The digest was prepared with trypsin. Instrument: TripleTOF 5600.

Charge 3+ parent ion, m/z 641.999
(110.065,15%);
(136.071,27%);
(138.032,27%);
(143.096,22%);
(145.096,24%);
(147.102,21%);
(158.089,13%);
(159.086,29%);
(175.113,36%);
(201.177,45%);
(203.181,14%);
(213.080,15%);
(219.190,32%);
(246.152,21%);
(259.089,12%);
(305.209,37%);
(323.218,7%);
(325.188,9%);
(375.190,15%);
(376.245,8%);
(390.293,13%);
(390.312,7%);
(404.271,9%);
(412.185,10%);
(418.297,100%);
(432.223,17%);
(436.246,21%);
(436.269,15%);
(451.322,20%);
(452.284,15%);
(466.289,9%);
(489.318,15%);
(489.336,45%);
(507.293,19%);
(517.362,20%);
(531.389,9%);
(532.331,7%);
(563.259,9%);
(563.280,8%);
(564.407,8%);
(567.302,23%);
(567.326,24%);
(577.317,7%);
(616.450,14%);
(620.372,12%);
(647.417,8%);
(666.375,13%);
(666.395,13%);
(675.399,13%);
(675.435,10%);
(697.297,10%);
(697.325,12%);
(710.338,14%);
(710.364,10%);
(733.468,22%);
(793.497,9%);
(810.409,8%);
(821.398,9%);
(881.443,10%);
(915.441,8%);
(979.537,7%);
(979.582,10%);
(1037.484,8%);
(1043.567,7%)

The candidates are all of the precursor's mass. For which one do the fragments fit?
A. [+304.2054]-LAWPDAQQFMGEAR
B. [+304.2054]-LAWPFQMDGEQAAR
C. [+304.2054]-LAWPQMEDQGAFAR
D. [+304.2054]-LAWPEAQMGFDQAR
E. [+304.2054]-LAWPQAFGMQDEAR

The answer is A. Per candidate, the matched b and y ions number 7 for A, 3 for B, 3 for C, 3 for D and 3 for E.

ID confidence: 0.99
Annotated peaks:
246.152  y2
412.185  internal PDAQ
418.297  b1
432.223  y4
489.336  b2
563.259  y5
647.417  a3
710.338  y6
1037.484  y9